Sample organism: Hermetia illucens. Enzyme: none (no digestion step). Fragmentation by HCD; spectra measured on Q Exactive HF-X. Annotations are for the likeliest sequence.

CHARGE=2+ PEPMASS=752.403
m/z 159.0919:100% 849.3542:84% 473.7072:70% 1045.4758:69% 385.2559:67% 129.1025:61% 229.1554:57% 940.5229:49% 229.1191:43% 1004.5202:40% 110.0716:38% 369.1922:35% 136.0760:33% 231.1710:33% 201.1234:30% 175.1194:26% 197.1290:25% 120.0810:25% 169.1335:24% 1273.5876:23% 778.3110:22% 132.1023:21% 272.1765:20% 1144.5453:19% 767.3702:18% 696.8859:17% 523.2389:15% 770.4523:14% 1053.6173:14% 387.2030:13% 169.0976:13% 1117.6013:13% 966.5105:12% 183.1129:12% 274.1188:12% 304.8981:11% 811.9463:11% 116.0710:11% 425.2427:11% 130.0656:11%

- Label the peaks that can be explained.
  159.0919 [W immonium], 385.2559 [y3], 940.5229 [y9-64], 1004.5202 [y9], 369.1922 [b3-18], 201.1234 [b2], 175.1194 [y1], 770.4523 [y7], 387.2030 [b3], 1117.6013 [y10], 183.1129 [b2-18]

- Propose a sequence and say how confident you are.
  1. LSWISM[Oxidation]NTGIPIR (99%)
Further peaks fit a co-eluting peptide: AFHGSYDAPVVEVL [z=2] - 132.1023 [y1], 231.1710 [y2], 778.3110 [b7], 849.3542 [b8], 1045.4758 [b10], 1144.5453 [b11], 1273.5876 [b12]